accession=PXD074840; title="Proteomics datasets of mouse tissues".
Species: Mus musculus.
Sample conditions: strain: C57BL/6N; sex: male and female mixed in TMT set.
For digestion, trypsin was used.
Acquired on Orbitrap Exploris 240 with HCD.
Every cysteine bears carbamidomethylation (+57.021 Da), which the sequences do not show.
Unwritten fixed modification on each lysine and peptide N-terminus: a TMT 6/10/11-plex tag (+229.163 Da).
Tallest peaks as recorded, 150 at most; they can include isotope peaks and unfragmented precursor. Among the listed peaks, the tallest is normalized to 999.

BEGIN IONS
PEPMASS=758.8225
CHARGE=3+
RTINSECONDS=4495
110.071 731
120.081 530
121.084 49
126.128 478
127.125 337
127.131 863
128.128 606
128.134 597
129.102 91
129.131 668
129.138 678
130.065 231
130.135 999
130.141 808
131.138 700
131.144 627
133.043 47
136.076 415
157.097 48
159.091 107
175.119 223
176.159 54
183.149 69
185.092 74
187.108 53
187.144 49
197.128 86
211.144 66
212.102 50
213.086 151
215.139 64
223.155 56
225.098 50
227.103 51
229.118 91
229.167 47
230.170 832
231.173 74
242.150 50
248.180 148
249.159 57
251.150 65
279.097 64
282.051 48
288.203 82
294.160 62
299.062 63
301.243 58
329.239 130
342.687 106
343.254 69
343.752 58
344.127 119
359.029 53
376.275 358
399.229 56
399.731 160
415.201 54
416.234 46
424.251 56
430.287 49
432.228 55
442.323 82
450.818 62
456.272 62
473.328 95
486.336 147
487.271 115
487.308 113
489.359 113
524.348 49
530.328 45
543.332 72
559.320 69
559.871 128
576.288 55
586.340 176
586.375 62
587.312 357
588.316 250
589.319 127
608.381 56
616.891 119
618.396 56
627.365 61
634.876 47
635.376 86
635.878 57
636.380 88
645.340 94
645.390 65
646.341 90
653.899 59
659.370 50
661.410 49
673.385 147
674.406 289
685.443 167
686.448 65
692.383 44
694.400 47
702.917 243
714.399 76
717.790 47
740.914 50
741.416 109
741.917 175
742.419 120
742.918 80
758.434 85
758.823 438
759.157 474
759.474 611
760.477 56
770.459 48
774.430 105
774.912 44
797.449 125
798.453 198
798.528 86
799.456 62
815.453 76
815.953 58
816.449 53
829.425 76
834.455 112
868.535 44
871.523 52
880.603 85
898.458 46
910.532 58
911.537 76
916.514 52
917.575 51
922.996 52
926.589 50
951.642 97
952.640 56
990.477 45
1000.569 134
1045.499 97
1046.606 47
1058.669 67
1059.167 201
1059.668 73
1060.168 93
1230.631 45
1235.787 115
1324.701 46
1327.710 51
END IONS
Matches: {"VISGVLQLGNIAFKK": "very strong, 99%"}
Modified residues: only the fixed ones
Calculated mass: 2273.4444 Da
Mass error: +0.6 ppm
Intensity explained: 49%
Cleavages seen: 10 of 14
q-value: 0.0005
Protein match: Myosin-9 (Myh9, Q8VDD5)
Position in protein: 342-356
Observed mass: 2273.446 Da
Fragment ions: 376.275 (y(1)) | 880.603 (y(3)) | 951.642 (y(4)) | 1235.787 (y(7)) | 618.396 (y(7)++) | 329.239 (b(1)) | 442.323 (b(2)) | 586.375 (b(4)) | 685.443 (b(5)) | 798.528 (b(6)) | 926.589 (b(7)) | 524.348 (y(5)-NH3++) | 301.243 (a(1)) | 758.823 (parent+++) | 120.081 (F immonium) | 230.170 (whole tag) | 126.128 (tag reporter) | 127.125 (tag reporter) | 127.131 (tag reporter) | 128.128 (tag reporter) | 128.134 (tag reporter) | 129.131 (tag reporter) | 129.138 (tag reporter) | 130.135 (tag reporter) | 130.141 (tag reporter) | 131.138 (tag reporter) | 131.144 (tag reporter) | 121.084 (F immonium isotope) | 231.173 (whole tag isotope) | 686.448 (b(5) isotope) | 759.157 (parent+++ isotope) | 952.640 (y(4) isotope)
Probably mixed in: ADAVQDSEMVELVELEIR [z=3] - 175.119 (y(1)) | 288.203 (y(2)) | 416.234 (b(2)) | 487.271 (b(3)) | 530.328 (y(4)) | 586.340 (b(4)) | 659.370 (y(5)) | 714.399 (b(5)) | 829.425 (b(6)) | 871.523 (y(7)) | 1000.569 (y(8)) | 1045.499 (b(8))